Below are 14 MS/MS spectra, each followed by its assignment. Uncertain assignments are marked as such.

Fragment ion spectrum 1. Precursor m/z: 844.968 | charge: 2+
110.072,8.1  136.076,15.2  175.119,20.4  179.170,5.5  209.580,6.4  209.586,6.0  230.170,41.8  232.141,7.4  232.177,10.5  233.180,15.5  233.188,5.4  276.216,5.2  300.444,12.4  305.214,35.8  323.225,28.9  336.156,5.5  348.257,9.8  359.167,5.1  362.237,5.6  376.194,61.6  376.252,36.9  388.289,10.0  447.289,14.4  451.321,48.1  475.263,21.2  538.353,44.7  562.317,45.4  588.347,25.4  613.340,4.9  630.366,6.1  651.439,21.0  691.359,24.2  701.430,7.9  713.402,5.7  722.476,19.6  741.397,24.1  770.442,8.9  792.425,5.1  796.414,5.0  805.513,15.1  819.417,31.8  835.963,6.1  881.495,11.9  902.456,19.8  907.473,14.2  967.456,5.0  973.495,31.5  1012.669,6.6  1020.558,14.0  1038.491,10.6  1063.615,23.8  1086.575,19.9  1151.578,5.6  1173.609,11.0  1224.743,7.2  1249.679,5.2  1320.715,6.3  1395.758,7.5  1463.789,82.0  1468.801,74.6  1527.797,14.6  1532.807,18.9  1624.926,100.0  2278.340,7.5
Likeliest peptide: (+304.21)-AADEQM(+15.99)ALSK(+304.21) picked at isotope +1 (99%)
Protein match: Cardiomyopathy-associated protein 5 (CMYA5, Q8N3K9); Protein's organism: Homo sapiens; Order not fixed by the main ion series: none
Peak labels:
- y1 +K(+304.21), 451.321
- y2 +S, 538.353
- y3 +L, 651.439
- y4 +A, 722.476
- b1 +(+304.21)-A, 376.252
- b2 +A, 447.289
- b3 +D, 562.317
- b4 +E, 691.359
- b5 +Q, 819.417
- y5-CH4SO, 805.513
- b6-CH4SO, 902.456
- b7-CH4SO, 973.495
- b8-CH4SO, 1086.575
- b9-CH4SO, 1173.609
- a1, 348.257
- cleaved tag, 305.214

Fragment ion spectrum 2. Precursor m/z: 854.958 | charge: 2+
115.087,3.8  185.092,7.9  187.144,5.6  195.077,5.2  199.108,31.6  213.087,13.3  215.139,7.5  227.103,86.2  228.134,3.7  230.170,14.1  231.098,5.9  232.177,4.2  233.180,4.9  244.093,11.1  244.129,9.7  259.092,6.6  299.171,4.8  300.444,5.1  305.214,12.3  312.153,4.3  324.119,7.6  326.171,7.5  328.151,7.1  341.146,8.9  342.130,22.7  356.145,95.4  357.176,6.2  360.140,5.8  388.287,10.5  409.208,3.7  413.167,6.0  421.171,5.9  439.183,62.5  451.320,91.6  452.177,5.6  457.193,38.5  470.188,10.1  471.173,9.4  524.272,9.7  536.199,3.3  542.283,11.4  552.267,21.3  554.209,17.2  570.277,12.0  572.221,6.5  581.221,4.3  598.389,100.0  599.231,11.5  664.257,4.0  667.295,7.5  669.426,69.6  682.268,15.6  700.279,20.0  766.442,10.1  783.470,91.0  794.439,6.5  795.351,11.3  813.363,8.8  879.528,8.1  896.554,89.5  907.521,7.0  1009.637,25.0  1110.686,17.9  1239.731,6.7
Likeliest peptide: GADPEETILNAFK(+304.21) (99%)
Protein match: Myosin regulatory light chain 2, ventricular/cardiac muscle isoform (MYL2, P10916); Protein's organism: Homo sapiens; Order not fixed by the main ion series: G1-D3
Peak labels:
- y1 +K(+304.21), 451.320
- y2 +F, 598.389
- y3 +A, 669.426
- y4 +N, 783.470
- y5 +L, 896.554
- y6 +I, 1009.637
- y7 +T, 1110.686
- y8 +E, 1239.731
- b3 +GAD, 244.093
- b4 +P, 341.146
- b5 +E, 470.188
- b6 +E, 599.231
- b7 +T, 700.279
- b8 +I, 813.363
- y4-NH3, 766.442
- y5-NH3, 879.528
- b5-H2O, 452.177
- b6-H2O, 581.221
- b7-H2O, 682.268
- b8-H2O, 795.351
- internal DP-CO, 185.092
- internal TI-CO, 187.144
- internal PE-CO, 199.108
- internal DP, 213.087
- internal TI, 215.139
- internal PE, 227.103
- internal LN, 228.134
- internal ET, 231.098
- internal EE, 259.092
- internal LNA, 299.171
- internal DPE-H2O, 324.119
- internal DPE, 342.130
- internal PEE, 356.145
- internal EET, 360.140
- internal ADPE, 413.167
- internal PEET, 457.193
- internal DPEE, 471.173
- internal PEETI, 570.277
- cleaved tag, 305.214

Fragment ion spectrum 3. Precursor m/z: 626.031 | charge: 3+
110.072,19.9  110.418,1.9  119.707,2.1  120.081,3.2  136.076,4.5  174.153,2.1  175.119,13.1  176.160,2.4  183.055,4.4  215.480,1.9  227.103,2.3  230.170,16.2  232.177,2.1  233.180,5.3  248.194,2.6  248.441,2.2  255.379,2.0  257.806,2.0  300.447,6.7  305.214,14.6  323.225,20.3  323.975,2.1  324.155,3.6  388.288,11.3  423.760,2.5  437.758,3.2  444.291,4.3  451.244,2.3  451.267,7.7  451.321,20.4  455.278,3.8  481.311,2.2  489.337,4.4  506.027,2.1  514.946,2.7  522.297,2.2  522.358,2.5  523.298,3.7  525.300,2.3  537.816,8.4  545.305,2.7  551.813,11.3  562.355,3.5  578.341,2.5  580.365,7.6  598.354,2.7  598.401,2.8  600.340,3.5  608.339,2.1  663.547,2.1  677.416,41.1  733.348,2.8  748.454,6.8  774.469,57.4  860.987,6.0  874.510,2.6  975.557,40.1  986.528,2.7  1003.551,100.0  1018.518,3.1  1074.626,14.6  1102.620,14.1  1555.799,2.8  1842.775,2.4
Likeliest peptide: (+304.21)-RP(+15.99)GTAAEVPPEK(+304.21) (65%); anything else (35%)
Peak labels:
- y1 +K(+304.21), 451.321
- y2 +E, 580.365
- y3 +P, 677.416
- y4 +P, 774.469
- b6, 874.510
- b6²⁺, 437.758
- b7 +E, 1003.551
- b8 +V, 1102.620
- b8²⁺, 551.813
- b9²⁺ +P, 600.340
- y2-H2O, 562.355
- b7-NH3, 986.528
- a7, 975.557
- a8, 1074.626
- internal PE, 227.103
- internal PPE, 324.155
- cleaved tag, 305.214

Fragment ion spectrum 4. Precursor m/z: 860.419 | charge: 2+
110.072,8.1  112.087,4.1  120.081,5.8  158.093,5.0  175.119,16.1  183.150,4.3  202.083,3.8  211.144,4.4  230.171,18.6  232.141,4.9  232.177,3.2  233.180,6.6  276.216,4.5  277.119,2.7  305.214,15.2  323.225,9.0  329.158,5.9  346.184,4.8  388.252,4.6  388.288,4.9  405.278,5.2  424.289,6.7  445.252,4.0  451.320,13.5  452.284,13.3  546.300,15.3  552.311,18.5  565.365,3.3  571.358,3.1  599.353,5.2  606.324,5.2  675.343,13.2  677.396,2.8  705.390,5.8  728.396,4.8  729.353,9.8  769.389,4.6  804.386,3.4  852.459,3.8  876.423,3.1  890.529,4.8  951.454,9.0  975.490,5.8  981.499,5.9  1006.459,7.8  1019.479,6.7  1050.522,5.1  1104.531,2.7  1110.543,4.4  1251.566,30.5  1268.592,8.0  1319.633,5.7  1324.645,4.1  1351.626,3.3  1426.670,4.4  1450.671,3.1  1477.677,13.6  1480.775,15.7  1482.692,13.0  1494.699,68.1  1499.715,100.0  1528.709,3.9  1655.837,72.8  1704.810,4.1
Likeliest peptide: (+304.21)-M(+15.99)W(+31.99)VFEETVNGR (90%)
Protein match: Glycerol-3-phosphate dehydrogenase 1-like protein (GPD1L, Q8N335); Protein's organism: Homo sapiens; Order not fixed by the main ion series: none
Peak labels:
- y1 +R, 175.119
- y2 +G, 232.141
- y3 +N, 346.184
- y4 +V, 445.252
- y5 +T, 546.300
- y6 +E, 675.343
- y7 +E, 804.386
- y8 +F, 951.454
- y9 +V, 1050.522
- y10 +W(+31.99), 1268.592
- b3 +(+304.21)-M(+15.99)W(+31.99)V, 769.389
- y1-NH3, 158.093
- y3-NH3, 329.158
- y10-NH3, 1251.566
- b2-CH4SO, 606.324
- b3-CH4SO, 705.390
- b4-CH4SO, 852.459
- b5-CH4SO, 981.499
- b6-CH4SO, 1110.543
- b10-NH3, 1528.709
- immonium R-NH3, 112.087
- immonium F, 120.081
- cleaved tag, 305.214

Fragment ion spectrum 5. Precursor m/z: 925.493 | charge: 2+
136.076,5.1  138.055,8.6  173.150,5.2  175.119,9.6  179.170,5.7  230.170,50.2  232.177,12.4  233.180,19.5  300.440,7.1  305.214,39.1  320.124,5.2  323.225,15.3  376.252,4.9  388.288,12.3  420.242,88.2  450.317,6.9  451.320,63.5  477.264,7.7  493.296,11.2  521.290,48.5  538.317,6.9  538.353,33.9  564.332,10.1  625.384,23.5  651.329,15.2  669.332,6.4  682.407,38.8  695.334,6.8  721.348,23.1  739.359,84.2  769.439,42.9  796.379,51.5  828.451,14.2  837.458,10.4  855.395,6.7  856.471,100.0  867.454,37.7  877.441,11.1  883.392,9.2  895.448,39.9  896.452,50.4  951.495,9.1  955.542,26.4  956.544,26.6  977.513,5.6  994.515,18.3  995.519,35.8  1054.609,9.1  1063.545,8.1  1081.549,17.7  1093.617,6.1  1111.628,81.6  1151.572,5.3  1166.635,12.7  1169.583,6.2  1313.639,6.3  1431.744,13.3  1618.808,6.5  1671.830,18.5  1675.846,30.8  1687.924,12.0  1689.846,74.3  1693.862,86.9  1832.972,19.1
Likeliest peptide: (+304.21)-DTW(+31.99)GVVSSGSSK(+304.21) (90%)
Protein match: Titin (TTN, Q8WZ42); Protein's organism: Homo sapiens; Order not fixed by the main ion series: none
Peak labels:
- y1 +K(+304.21), 451.320
- y2 +S, 538.353
- y3 +S, 625.384
- y4 +G, 682.407
- y5 +S, 769.439
- y6 +S, 856.471
- y7 +V, 955.542
- y8 +V, 1054.609
- y9 +G, 1111.628
- b1 +(+304.21)-D, 420.242
- b2 +T, 521.290
- b3 +W(+31.99), 739.359
- b4 +G, 796.379
- b5 +V, 895.448
- b6 +V, 994.515
- b7 +S, 1081.549
- y9-H2O, 1093.617
- b3-H2O, 721.348
- b5-H2O, 877.441
- b7-H2O, 1063.545
- a2, 493.296
- a5, 867.454
- internal TW(+31.99), 320.124
- cleaved tag, 305.214
- y7 iso1, 956.544

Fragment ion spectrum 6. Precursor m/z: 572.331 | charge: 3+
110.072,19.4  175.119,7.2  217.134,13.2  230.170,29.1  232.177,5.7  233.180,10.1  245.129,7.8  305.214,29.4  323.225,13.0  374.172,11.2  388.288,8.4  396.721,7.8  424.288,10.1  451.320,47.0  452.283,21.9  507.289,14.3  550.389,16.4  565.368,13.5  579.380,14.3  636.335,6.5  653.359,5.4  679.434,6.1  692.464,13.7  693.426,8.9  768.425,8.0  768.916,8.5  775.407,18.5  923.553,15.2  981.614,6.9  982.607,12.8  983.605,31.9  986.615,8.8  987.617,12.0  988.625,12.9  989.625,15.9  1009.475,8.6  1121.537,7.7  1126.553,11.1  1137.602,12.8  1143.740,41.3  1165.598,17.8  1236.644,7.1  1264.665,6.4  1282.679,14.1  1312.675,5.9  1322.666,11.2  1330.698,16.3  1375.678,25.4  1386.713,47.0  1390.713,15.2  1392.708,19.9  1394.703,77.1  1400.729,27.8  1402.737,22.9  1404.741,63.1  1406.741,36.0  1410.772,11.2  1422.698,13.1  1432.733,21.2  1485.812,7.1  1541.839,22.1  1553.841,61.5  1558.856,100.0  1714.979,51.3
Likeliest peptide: (+304.21)-W(+15.99)ERPFEVK(+304.21) (40%); anything else (60%)
Peak labels:
- y1 +K(+304.21), 451.320
- y2 +V, 550.389
- y3 +E, 679.434
- y5 +PF, 923.553
- b1 +(+304.21)-W(+15.99), 507.289
- b2 +E, 636.335
- b3²⁺ +R, 396.721
- b6 +PFE, 1165.598
- b7 +V, 1264.665
- b3-NH3, 775.407
- a6, 1137.602
- parent, 1714.979
- cleaved tag, 305.214

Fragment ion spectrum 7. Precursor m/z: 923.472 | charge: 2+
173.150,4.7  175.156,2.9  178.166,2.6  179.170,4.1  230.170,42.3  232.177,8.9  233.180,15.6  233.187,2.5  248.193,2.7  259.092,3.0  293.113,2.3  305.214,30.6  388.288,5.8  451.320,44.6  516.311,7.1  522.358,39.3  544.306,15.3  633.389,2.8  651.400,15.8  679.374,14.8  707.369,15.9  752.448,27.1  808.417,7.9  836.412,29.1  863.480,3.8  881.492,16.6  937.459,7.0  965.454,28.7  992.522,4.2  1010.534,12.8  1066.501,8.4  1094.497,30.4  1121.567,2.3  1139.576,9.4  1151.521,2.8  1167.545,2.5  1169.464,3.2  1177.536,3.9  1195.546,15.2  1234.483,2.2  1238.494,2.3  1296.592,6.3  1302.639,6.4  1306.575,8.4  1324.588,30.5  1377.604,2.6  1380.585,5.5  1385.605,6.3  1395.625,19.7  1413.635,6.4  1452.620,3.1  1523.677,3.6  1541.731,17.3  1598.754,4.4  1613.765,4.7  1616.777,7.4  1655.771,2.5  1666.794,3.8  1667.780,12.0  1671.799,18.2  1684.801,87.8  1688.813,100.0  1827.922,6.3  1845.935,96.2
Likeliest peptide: (+304.21)-E(-18.01)QYEEETEAK(+304.21) (90%)
Order not fixed by the main ion series: E1-Q2
Peak labels:
- y1 +K(+304.21), 451.320
- y2 +A, 522.358
- y3 +E, 651.400
- y4 +T, 752.448
- y5 +E, 881.492
- y6 +E, 1010.534
- y7 +E, 1139.576
- y8 +Y, 1302.639
- b2 +(+304.21)-E(-18.01)Q, 544.306
- b3 +Y, 707.369
- b4 +E, 836.412
- b5 +E, 965.454
- b6 +E, 1094.497
- b7 +T, 1195.546
- b8 +E, 1324.588
- b9 +A, 1395.625
- y3-H2O, 633.389
- y5-H2O, 863.480
- y6-H2O, 992.522
- y7-H2O, 1121.567
- b7-H2O, 1177.536
- b8-H2O, 1306.575
- b9-H2O, 1377.604
- a2, 516.311
- a3, 679.374
- a4, 808.417
- a5, 937.459
- a6, 1066.501
- a7, 1167.545
- a8, 1296.592
- parent, 1845.935
- internal EE, 259.092
- internal YE, 293.113
- cleaved tag, 305.214

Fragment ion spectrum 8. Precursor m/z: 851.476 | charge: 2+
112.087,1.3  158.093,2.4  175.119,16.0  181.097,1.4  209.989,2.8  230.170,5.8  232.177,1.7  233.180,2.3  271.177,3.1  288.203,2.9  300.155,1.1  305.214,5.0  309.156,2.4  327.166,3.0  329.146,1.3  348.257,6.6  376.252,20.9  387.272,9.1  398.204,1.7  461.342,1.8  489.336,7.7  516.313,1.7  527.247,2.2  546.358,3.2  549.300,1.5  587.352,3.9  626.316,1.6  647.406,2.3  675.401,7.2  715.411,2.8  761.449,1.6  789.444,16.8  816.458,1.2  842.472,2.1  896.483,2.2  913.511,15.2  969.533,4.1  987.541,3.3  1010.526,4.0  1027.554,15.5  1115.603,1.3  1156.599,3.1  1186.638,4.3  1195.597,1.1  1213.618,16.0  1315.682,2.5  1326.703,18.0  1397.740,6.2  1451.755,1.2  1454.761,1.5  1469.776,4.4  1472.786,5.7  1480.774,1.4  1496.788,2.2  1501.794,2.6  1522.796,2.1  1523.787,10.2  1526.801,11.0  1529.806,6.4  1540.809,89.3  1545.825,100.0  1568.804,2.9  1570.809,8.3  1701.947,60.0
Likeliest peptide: (+304.21)-ALGQ(+0.98)NPTQAEVLR (99%)
Protein match: Myosin light chain 3 (MYL3, P08590); Protein's organism: Homo sapiens; Order not fixed by the main ion series: none
Peak labels:
- y1 +R, 175.119
- y2 +L, 288.203
- y3 +V, 387.272
- y4 +E, 516.313
- y5 +A, 587.352
- y6 +Q, 715.411
- y7 +T, 816.458
- y8 +P, 913.511
- y9 +N, 1027.554
- y10 +Q(+0.98), 1156.599
- y11 +G, 1213.618
- y12 +L, 1326.703
- b1 +(+304.21)-A, 376.252
- b2 +L, 489.336
- b3 +G, 546.358
- b4 +Q(+0.98), 675.401
- b5 +N, 789.444
- b7 +PT, 987.541
- b8 +Q, 1115.603
- b9 +A, 1186.638
- b10 +E, 1315.682
- y1-NH3, 158.093
- y2-NH3, 271.177
- y8-NH3, 896.483
- y9-NH3, 1010.526
- y11-H2O, 1195.597
- b7-H2O, 969.533
- a1, 348.257
- a2, 461.342
- a4, 647.406
- a5, 761.449
- parent-H2O²⁺, 842.472
- parent, 1701.947
- internal LGQ(+0.98), 300.155
- internal PTQ-H2O, 309.156
- internal PTQ, 327.166
- internal QAE, 329.146
- internal PTQA, 398.204
- internal PTQAE, 527.247
- internal PTQAEV, 626.316
- immonium R-NH3, 112.087
- cleaved tag, 305.214

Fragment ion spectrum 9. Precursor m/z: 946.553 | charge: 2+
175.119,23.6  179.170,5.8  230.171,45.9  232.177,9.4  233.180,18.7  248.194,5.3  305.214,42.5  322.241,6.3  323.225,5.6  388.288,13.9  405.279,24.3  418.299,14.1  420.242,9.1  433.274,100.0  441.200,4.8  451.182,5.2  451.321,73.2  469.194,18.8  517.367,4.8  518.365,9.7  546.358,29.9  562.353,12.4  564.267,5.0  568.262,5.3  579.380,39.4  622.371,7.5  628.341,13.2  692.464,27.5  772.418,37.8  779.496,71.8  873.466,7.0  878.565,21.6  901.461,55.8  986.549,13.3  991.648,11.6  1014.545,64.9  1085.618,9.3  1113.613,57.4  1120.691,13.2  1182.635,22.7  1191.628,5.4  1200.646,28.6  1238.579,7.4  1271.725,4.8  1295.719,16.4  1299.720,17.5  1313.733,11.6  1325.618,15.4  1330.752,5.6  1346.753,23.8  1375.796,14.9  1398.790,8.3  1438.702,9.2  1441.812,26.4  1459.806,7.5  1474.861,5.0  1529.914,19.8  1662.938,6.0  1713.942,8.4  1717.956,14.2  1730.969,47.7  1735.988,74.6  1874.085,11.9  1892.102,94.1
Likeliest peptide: (+304.21)-QLED(-18.01)ELVSLQK(+304.21) (50%); (+304.21)-QLE(-18.01)DELVSLQK(+304.21) (40%)
Protein match: Tropomyosin alpha-1 chain (TPM1, P09493); Protein's organism: Homo sapiens
Peak labels under the best match:
- y1 +K(+304.21), 451.321
- y2 +Q, 579.380
- y3 +L, 692.464
- y4 +S, 779.496
- y5 +V, 878.565
- y6 +L, 991.648
- y7 +E, 1120.691
- y9 +ED(-18.01), 1346.753
- b1 +(+304.21)-Q, 433.274
- b2 +L, 546.358
- b4 +ED(-18.01), 772.418
- b5 +E, 901.461
- b6 +L, 1014.545
- b7 +V, 1113.613
- b8 +S, 1200.646
- b9 +L, 1313.733
- y2-NH3, 562.353
- b8-H2O, 1182.635
- b9-H2O, 1295.719
- a1, 405.279
- a2, 518.365
- a5, 873.466
- a6, 986.549
- a7, 1085.618
- parent, 1892.102
- internal LED(-18.01)E, 469.194
- cleaved tag, 305.214

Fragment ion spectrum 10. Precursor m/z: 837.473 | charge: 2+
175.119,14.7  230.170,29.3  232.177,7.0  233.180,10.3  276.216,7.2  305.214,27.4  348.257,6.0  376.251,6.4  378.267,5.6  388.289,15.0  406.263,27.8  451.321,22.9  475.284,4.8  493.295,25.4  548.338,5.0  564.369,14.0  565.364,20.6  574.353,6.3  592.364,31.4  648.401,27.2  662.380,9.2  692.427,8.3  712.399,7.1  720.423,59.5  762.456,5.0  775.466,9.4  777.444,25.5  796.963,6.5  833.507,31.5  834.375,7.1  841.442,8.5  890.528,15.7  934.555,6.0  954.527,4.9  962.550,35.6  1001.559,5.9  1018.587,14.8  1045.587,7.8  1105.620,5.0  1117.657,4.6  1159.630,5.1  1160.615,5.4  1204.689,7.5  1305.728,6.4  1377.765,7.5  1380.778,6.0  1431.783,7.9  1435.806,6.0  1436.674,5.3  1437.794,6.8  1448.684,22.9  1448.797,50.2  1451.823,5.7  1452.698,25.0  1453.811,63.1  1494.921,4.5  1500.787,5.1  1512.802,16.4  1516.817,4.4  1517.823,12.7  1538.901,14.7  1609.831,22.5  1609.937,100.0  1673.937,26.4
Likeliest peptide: (+304.21)-TSVQIEM(+15.99)NK(+304.21) (99%)
Order not fixed by the main ion series: none
Peak labels:
- y1 +K(+304.21), 451.321
- y2 +N, 565.364
- y3 +M(+15.99), 712.399
- y4 +E, 841.442
- y5 +I, 954.527
- b1 +(+304.21)-T, 406.263
- b2 +S, 493.295
- b3 +V, 592.364
- b4 +Q, 720.423
- b5 +I, 833.507
- b6 +E, 962.550
- y2-NH3, 548.338
- y3-CH4SO, 648.401
- y4-CH4SO, 777.444
- y5-CH4SO, 890.528
- y6-CH4SO, 1018.587
- y7-CH4SO, 1117.657
- y8-CH4SO, 1204.689
- b2-H2O, 475.284
- b3-H2O, 574.353
- b7-CH4SO, 1045.587
- b8-CH4SO, 1159.630
- a1, 378.267
- a3, 564.369
- a4, 692.427
- a6, 934.555
- parent, 1673.937
- cleaved tag, 305.214

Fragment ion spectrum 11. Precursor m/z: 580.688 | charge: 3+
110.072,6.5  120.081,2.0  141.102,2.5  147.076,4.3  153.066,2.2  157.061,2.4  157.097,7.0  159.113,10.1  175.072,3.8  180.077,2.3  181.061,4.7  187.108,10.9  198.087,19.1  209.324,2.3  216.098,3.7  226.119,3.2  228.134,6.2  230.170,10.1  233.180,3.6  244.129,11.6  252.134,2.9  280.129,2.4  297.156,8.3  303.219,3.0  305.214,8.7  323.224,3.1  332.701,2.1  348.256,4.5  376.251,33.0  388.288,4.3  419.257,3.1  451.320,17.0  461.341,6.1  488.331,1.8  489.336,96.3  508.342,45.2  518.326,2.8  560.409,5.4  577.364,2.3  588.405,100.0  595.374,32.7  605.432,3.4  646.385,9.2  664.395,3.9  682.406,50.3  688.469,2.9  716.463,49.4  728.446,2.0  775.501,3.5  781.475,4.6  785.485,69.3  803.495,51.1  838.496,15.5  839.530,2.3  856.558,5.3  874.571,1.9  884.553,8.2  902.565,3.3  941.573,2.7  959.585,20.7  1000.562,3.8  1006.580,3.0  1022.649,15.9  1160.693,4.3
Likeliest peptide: (+304.21)-AIVQSVGVSSGK(+304.21) (99%)
Protein match: Apoptosis-inducing factor 1, mitochondrial (AIFM1, O95831); Protein's organism: Homo sapiens; Order not fixed by the main ion series: none
Peak labels:
- y1 +K(+304.21), 451.320
- y2 +G, 508.342
- y3 +S, 595.374
- y4 +S, 682.406
- y5 +V, 781.475
- y6 +G, 838.496
- b1 +(+304.21)-A, 376.251
- b2 +I, 489.336
- b3 +V, 588.405
- b4 +Q, 716.463
- b5 +S, 803.495
- b6 +V, 902.565
- b7 +G, 959.585
- y3-H2O, 577.364
- y4-H2O, 664.395
- y4-H2O²⁺, 332.701
- y8-H2O, 1006.580
- b5-H2O, 785.485
- b6-H2O, 884.553
- b7-H2O, 941.573
- a1, 348.256
- a2, 461.341
- a3, 560.409
- a4, 688.469
- a5, 775.501
- a6, 874.571
- internal SS-CO, 147.076
- internal SS-H2O, 157.061
- internal VG, 157.097
- internal SV-CO, 159.113
- internal SS, 175.072
- internal SV, 187.108
- internal QS-H2O, 198.087
- internal QS, 216.098
- internal SVG-H2O, 226.119
- internal VQ, 228.134
- internal SVG, 244.129
- cleaved tag, 305.214

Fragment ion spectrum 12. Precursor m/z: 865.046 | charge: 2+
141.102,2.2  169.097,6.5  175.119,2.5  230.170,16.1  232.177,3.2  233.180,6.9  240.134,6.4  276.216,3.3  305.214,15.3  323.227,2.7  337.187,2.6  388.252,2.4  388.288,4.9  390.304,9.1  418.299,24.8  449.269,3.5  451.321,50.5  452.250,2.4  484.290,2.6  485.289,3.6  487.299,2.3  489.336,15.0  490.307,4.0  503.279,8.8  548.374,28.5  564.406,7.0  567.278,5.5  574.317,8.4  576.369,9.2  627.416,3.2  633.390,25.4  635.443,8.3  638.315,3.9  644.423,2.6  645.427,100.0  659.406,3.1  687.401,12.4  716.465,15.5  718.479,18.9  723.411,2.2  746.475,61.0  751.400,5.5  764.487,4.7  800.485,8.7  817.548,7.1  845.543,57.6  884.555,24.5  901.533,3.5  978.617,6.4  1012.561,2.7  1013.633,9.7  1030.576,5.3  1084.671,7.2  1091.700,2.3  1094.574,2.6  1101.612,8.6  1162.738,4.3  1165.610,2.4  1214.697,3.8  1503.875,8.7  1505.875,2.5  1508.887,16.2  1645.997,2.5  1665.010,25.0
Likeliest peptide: (+304.21)-LASGLVPAAPPK(+304.21) (99%)
Protein match: Microtubule-associated protein 4 (MAP4, P27816); Protein's organism: Homo sapiens; Order not fixed by the main ion series: P7-A8
Peak labels:
- y1 +K(+304.21), 451.321
- y2 +P, 548.374
- y3 +P, 645.427
- y4 +A, 716.465
- y6 +PA, 884.555
- b1 +(+304.21)-L, 418.299
- b2 +A, 489.336
- b3 +S, 576.369
- b4 +G, 633.390
- b5 +L, 746.475
- b6 +V, 845.543
- b8 +PA, 1013.633
- b9 +A, 1084.671
- y3-H2O, 627.416
- a1, 390.304
- a5, 718.479
- a6, 817.548
- internal PA-CO, 141.102
- internal PA, 169.097
- internal PAA, 240.134
- internal PAAP, 337.187
- cleaved tag, 305.214

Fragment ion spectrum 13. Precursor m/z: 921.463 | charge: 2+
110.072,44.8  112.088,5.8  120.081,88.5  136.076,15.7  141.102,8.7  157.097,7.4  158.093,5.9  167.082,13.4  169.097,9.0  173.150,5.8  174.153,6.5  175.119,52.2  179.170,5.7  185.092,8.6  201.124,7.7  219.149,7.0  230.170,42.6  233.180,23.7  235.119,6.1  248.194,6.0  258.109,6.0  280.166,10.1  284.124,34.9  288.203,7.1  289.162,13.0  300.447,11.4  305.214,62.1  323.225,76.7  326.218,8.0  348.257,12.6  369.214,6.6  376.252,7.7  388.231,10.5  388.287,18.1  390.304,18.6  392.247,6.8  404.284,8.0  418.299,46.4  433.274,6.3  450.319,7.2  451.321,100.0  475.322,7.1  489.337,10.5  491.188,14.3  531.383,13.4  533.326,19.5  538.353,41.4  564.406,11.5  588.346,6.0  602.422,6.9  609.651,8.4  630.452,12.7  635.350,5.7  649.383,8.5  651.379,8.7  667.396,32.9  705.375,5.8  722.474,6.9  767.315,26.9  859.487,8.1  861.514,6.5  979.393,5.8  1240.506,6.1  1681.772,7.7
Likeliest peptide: (+304.21)-LALFNPDVC(+57.02)W(+31.99)DR (85%); anything else (15%)
Protein match: Cytochrome c oxidase subunit NDUFA4 (NDUFA4, O00483); Protein's organism: Homo sapiens; Order not fixed by the main ion series: F4-N5, P6-D7, V8-D11
Peak labels:
- y1 +R, 175.119
- y5, 767.315
- y7 +PD, 979.393
- y9 +FN, 1240.506
- b1 +(+304.21)-L, 418.299
- b2 +A, 489.337
- b3 +L, 602.422
- y1-NH3, 158.093
- y3-NH3, 491.188
- a1, 390.304
- immonium R-NH3, 112.088
- immonium F, 120.081
- cleaved tag, 305.214

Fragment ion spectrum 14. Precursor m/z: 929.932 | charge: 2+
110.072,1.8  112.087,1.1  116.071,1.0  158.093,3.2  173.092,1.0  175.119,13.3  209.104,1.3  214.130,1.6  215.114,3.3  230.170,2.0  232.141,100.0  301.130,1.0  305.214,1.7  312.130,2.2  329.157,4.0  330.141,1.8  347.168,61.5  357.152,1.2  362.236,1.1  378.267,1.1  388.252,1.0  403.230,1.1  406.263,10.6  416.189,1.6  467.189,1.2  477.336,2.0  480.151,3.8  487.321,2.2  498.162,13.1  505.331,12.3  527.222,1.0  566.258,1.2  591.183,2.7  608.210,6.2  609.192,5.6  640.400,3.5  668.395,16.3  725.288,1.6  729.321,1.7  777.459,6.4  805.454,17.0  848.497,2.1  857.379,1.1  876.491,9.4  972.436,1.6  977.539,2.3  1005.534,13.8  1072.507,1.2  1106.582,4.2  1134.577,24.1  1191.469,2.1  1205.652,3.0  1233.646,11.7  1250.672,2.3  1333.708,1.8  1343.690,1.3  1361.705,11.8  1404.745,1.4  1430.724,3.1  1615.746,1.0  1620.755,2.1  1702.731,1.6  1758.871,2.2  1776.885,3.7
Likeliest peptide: (+304.21)-TVYHAEEVQC(+47.98)DGR (90%)
Protein match: Cysteine and glycine-rich protein 2 (CSRP2, Q16527); Protein's organism: Homo sapiens; Order not fixed by the main ion series: none
Peak labels:
- y1 +R, 175.119
- y2 +G, 232.141
- y3 +D, 347.168
- y4 +C(+47.98), 498.162
- y6 +VQ, 725.288
- y10, 1191.469
- b1 +(+304.21)-T, 406.263
- b2 +V, 505.331
- b3 +Y, 668.395
- b4 +H, 805.454
- b5 +A, 876.491
- b6 +E, 1005.534
- b7 +E, 1134.577
- b8 +V, 1233.646
- b9 +Q, 1361.705
- y1-NH3, 158.093
- y2-H2O, 214.130
- y2-NH3, 215.114
- y3-H2O, 329.157
- y3-NH3, 330.141
- y4-H2O, 480.151
- y5-H2O, 608.210
- y5-NH3, 609.192
- b2-H2O, 487.321
- b9-H2O, 1343.690
- a1, 378.267
- a2, 477.336
- a3, 640.400
- a4, 777.459
- a5, 848.497
- a6, 977.539
- a7, 1106.582
- a8, 1205.652
- a9, 1333.708
- internal HA, 209.104
- internal YH, 301.130
- internal HAEE, 467.189
- immonium H, 110.072
- immonium R-NH3, 112.087
- cleaved tag, 305.214

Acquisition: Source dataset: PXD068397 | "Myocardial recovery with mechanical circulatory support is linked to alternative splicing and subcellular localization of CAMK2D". Source organism: Homo sapiens. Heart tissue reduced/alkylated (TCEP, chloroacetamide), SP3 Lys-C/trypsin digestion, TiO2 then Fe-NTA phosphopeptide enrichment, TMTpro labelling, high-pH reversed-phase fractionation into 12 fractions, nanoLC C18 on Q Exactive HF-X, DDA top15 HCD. The protease here was trypsin. Instrument used: Q Exactive HF-X. Multiply charged fragments may be listed at their singly charged m/z, since the data were charge-deconvoluted.